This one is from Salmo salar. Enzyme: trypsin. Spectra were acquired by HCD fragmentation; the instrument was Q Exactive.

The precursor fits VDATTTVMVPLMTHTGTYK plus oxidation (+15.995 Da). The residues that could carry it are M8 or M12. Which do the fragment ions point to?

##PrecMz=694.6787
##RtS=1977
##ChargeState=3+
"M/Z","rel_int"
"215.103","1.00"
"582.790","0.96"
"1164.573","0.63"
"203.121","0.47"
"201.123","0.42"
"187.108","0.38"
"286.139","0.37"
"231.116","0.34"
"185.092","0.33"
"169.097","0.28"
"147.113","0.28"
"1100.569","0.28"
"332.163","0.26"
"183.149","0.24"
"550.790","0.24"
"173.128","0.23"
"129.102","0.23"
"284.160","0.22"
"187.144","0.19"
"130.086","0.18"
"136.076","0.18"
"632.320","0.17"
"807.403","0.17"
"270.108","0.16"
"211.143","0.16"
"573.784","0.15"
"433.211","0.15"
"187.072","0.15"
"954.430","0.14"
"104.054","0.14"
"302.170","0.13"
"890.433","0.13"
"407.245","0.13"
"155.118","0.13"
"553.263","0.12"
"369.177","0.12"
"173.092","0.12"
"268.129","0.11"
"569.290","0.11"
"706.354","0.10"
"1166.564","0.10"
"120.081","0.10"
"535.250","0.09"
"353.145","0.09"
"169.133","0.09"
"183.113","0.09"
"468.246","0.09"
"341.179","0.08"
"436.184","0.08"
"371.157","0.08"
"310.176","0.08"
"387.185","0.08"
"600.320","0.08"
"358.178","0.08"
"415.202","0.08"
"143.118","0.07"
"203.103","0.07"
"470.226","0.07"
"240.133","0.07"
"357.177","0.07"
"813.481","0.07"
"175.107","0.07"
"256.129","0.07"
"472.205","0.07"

The residue carrying it is M12: VDATTTVMVPLM[Oxidation]THTGTYK. The assignment to M12 agrees with y10²⁺ at 582.790, y11²⁺ at 632.320 and y10 at 1164.573, while the assignment to M8 does not.

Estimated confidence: 0.99
Peak identities: M immonium 104.05, y1-H2O 129.10, y1-NH3 130.09, Y immonium 136.08, y1 147.11, int(AT) 173.09, int(TV-CO) 173.13, int(TT-CO) 175.11, int(TV-H2O) 183.11, int(PL-CO) 183.15, int(TT-H2O) 185.09, int(DA) 187.07, a2 187.11, int(TV) 201.12, int(TT) 203.10, int(VM-CO) 203.12, int(PL) 211.14, b2 215.10, int(VM) 231.12, b3-H2O 268.13, int(TTV-H2O) 284.16, b3 286.14, int(TTV) 302.17, y2 310.18, int(TVM) 332.16, int(PLM[Oxidation]) 358.18, b4-H2O 369.18, b4 387.19, int(TTVM) 433.21, y4 468.25, b5-H2O 470.23, y10-CH4SO²⁺ 550.79, y5 569.29, y10-H2O²⁺ 573.78, y10²⁺ 582.79, y11-CH4SO²⁺ 600.32, y11²⁺ 632.32, y6 706.35, y7 807.40, y16-NH3²⁺ 890.43, y8 954.43, y10-CH4SO 1100.57, y10 1164.57